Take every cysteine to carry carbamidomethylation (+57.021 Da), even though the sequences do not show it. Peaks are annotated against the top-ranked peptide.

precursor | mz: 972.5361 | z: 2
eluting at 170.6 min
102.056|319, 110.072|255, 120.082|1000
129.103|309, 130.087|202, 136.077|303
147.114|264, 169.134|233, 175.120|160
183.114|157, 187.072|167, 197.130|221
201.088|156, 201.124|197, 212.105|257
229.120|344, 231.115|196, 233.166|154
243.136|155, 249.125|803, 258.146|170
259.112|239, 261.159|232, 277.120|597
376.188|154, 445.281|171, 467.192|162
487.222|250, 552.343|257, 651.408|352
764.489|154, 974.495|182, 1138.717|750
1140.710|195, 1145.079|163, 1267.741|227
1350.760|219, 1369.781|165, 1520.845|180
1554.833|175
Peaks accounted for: y1 +K 147.114, y10 1138.717, b2 +EF 277.120, y1-H2O 129.103, y1-NH3 130.087, y2-H2O 258.146, b2-H2O 259.112, b4-H2O 487.222, a1 102.056, a2 249.125, int PV-CO 169.134, int DA 187.072, int PV 197.130, int LD-CO 201.124, int LD 229.120, int LE 243.136, int FLD 376.188, int PVLLE 552.343, F immonium 120.082
Assignment: EFLDATEPVLLEVIVEK (confidence 0.90)
Modified residues: none
Chemical formula: C90H146N18O29
Theoretical neutral mass: 1943.0503 Da
Mass error: +3.8 ppm
Cleavages seen: 3 of 16
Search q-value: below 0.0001
Protein: Acetolactate synthase (ILV2, A0A1D8PJF9)
Residues: 627-643
Species: Candida albicans
Observed mass: 1943.058 Da
Residues the ladder does not order: E1-F2, L3-E7, P8-E16

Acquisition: The specimen is from Candida albicans. The sample: material: isolated mitochondria; extract: FASP trypsin digest. Proteolysis: trypsin. How were the spectra acquired? On LTQ Orbitrap Elite, using HCD.